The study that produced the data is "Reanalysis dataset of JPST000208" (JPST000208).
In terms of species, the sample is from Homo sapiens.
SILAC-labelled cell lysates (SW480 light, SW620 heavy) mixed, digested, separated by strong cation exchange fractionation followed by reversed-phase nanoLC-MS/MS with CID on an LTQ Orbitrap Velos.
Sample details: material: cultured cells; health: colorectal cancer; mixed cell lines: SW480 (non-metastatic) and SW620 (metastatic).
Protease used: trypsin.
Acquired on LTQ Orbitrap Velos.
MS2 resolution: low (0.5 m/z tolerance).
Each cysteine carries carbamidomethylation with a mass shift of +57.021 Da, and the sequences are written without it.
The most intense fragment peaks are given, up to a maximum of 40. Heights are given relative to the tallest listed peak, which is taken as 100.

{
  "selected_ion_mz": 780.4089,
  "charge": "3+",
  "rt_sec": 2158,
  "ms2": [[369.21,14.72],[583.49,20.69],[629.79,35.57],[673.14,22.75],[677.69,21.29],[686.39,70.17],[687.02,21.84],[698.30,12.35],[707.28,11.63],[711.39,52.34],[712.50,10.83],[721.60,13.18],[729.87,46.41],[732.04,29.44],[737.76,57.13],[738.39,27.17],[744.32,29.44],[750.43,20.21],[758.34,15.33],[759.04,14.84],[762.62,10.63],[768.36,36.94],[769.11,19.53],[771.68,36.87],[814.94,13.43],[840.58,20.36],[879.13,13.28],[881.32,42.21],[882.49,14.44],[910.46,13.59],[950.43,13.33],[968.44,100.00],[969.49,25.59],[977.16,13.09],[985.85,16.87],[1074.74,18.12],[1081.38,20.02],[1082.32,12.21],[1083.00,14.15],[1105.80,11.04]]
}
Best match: KCENKHIANYISGIQTIGHR - 99%
Formula: C100H163N33O30S
Calculated mass: 2338.1964 Da
Error: +3.6 ppm
Matched intensity: 68%
Cleavages seen: 12 of 19
From protein: Splicing factor 3B subunit 3 (SF3B3, Q15393)
Residues: 980-999
Species: Homo sapiens
Neutral mass: 2338.205 Da
Ion assignments: 369.21 is y3, 583.49 is y5, 629.79 is b10(2+), 686.39 is b11(2+), 711.39 is y6, 712.50 is y6 13C, 729.87 is b12(2+), 737.76 is y19(3+), 758.34 is b13(2+), 771.68 is y14(2+), 814.94 is b14(2+), 840.58 is y15(2+), 879.13 is b15(2+), 881.32 is y8, 882.49 is y8 13C, 910.46 is b7, 950.43 is y9-H2O, 968.44 is y9, 969.49 is y9 13C, 977.16 is b17-H2O(2+), 985.85 is b17(2+), 1081.38 is y10, 1082.32 is y10 13C, 1083.00 is b19(2+)